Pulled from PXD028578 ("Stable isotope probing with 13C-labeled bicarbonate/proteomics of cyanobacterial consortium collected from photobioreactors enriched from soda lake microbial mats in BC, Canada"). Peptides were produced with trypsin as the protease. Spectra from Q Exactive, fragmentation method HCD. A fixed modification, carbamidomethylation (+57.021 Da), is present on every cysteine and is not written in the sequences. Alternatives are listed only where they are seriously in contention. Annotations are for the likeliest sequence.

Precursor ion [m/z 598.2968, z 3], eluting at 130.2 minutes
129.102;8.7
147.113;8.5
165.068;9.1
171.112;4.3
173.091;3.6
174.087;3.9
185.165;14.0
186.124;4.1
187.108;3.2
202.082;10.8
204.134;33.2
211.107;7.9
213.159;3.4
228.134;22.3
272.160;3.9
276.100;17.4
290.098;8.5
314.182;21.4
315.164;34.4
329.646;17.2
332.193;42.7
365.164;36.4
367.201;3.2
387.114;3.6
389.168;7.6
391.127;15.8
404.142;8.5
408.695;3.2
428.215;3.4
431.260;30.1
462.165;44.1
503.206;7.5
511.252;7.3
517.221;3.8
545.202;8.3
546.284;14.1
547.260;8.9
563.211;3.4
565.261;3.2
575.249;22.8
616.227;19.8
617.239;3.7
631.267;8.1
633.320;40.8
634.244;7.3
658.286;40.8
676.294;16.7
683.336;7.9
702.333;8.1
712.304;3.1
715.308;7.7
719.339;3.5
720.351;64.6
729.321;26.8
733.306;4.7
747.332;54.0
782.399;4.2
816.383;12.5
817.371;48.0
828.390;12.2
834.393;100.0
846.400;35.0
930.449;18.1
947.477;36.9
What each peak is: y1-H2O+ = 129.102, y1+ = 147.113, internal AV = 171.112, internal TA = 173.091, internal NS-CO = 174.087, internal VI-CO = 185.165, y2-H2O+ = 186.124, y2-NH3+ = 187.108, internal NS = 202.082, y2+ = 204.134, internal VI = 213.159, internal IN = 228.134, internal TAV = 272.160, b2+ = 276.100, internal SSD = 290.098, y3-H2O+ = 314.182, y3-NH3+ = 315.164, y3+ = 332.193, internal SSDV = 389.168, b3+ = 391.127, internal NSSD = 404.142, y8-H2O++ = 408.695, internal QDAI = 428.215, y4+ = 431.260, b4+ = 462.165, b5-CH4SO+ = 511.252, y5+ = 546.284, b5+ = 575.249, y6+ = 633.320, b6-H2O+ = 658.286, b6+ = 676.294, b7-CH4SO+ = 683.336, y7-H2O+ = 702.333, a7+ = 719.339, y7+ = 720.351, b7-H2O+ = 729.321, b7+ = 747.332, b8-CH4SO+ = 782.399, y8-H2O+ = 816.383, y8-NH3+ = 817.371, b8-H2O+ = 828.390, y8+ = 834.393, b8+ = 846.400, y9-NH3+ = 930.449, y9+ = 947.477
Call: M[+15.9949]QDAITAVINSSDVQGK
ID confidence: high
PTMs: oxidation on M1
Molecular formula: C73H125N21O29S
Theoretical neutral mass: 1791.8673 Da
Error: +0.7 ppm
Share of listed intensity explained: 85%
Stretches of unproven order: M1-Q2